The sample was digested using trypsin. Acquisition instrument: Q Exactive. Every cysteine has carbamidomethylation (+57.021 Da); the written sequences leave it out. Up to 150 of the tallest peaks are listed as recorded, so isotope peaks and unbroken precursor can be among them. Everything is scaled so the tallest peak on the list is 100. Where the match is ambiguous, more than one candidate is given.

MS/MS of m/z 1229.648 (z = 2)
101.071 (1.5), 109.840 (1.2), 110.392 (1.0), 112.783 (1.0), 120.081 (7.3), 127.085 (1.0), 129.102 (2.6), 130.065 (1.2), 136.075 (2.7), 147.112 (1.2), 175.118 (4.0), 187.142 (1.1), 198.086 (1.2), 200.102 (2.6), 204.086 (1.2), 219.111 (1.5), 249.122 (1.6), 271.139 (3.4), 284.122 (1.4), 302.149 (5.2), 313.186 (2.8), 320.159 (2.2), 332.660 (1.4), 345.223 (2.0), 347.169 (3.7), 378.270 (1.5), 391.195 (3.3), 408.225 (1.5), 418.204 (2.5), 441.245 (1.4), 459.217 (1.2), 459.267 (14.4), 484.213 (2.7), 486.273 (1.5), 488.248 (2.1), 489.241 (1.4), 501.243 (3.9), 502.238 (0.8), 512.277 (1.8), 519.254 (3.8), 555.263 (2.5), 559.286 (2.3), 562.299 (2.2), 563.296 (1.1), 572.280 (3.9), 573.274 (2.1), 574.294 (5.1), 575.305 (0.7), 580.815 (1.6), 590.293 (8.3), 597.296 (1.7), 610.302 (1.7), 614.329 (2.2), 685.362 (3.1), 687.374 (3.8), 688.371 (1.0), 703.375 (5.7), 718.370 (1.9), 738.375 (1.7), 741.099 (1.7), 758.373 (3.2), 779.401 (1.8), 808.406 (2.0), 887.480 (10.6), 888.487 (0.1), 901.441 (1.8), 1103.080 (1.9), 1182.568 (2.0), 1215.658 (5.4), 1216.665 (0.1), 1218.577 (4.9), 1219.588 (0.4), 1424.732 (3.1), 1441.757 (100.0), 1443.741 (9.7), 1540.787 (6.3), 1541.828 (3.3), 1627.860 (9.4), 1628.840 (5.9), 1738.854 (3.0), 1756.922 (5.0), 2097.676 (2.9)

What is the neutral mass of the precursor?
The calculation (m/z − 1.00728) × 2 returns 2457.281 Da.

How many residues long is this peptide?
Peptide length = 23 residues.

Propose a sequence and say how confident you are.
ATFAQALQSVPETQVSILDNGLR
ID confidence: high

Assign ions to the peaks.
175.118 -> y1 +R | 345.223 -> y3 +GL | 459.267 -> y4 +N | 574.294 -> y5 +D | 687.374 -> y6 +L | 887.480 -> y8 +SI | 1215.658 -> y11 +TQV | 1441.757 -> y13 +PE | 1627.860 -> y15 +SV | 320.159 -> b3 +ATF | 391.195 -> b4 +A | 519.254 -> b5 +Q | 590.293 -> b6 +A | 703.375 -> b7 +L | 1424.732 -> y13-NH3 | 302.149 -> b3-H2O | 501.243 -> b5-H2O | 572.280 -> b6-H2O | 685.362 -> b7-H2O | 901.441 -> b9-NH3 | 562.299 -> a6 | 200.102 -> AQ internal | 219.111 -> FA internal | 249.122 -> TF internal | 271.139 -> AQA internal | 313.186 -> QAL internal | 347.169 -> FAQ internal | 418.204 -> FAQA internal | 441.245 -> QALQ internal | 101.071 -> imm Q | 120.081 -> imm F | 688.371 -> y6 13C | 888.487 -> y8 13C | 1216.665 -> y11 13C